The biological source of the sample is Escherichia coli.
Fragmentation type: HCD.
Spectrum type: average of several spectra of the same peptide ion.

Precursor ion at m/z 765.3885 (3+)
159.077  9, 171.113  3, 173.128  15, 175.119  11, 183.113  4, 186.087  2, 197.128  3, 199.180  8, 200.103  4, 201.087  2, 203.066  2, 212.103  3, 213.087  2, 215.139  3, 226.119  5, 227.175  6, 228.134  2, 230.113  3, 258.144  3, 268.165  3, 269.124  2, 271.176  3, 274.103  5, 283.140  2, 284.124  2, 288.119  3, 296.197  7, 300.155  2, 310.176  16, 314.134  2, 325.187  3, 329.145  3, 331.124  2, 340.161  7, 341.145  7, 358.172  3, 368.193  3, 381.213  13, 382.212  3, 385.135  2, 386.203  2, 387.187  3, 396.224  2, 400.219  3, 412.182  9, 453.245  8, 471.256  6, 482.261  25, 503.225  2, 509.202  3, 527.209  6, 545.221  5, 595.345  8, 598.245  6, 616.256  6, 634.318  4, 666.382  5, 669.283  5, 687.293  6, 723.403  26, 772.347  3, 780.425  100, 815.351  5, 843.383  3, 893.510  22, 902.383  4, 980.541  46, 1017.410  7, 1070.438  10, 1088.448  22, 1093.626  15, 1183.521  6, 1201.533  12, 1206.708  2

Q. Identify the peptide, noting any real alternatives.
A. {"GEATADAAQSDALLSLGGAITAYK": "99%"}

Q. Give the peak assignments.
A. 310.176 [y_2], 381.213 [y_3], 482.261 [y_4], 595.345 [y_5], 666.382 [y_6], 723.403 [y_7], 780.425 [y_8], 893.510 [y_9], 980.541 [y_10], 1093.626 [y_11], 1206.708 [y_12], 545.221 [b_6], 616.256 [b_7], 687.293 [b_8], 815.351 [b_9], 902.383 [b_10], 1017.410 [b_11], 1088.448 [b_12], 1201.533 [b_13], 341.145 [b_4-H2O], 412.182 [b_5-H2O], 527.209 [b_6-H2O], 598.245 [b_7-H2O], 669.283 [b_8-H2O], 1070.438 [b_12-H2O], 1183.521 [b_13-H2O], 159.077 [a_2], 230.113 [a_3], 171.113 [int(LG)], 186.087 [int(GGA)], 197.128 [int(IT-H2O)], 199.180 [int(LL-CO)], 200.103 [int(AQ)], 201.087 [int(EA)], 203.066 [int(SD)], 215.139 [int(IT)], 227.175 [int(LL)], 228.134 [int(LGG)], 258.144 [int(SLG)], 274.103 [int(SDA)], 288.119 [int(TAD)], 300.155 [int(DAL)], 329.145 [int(ADAA)], 331.124 [int(QSD)], 358.172 [int(AAQS)], 387.187 [int(SDAL)], 382.212 [y_3 13C]

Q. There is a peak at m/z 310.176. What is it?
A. The peak at m/z 310.176 is the ion y_2, which here means the last 2 residues (YK), charge 1+.

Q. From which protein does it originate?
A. Iron uptake system component EfeO (efeO, P0AB24), residues 117 to 140.

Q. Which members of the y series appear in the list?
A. y2, y3, y4, y5, y6, y7, y8, y9, y10, y11 and y12.

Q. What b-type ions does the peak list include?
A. b6, b7, b8, b9, b10, b11, b12 and b13.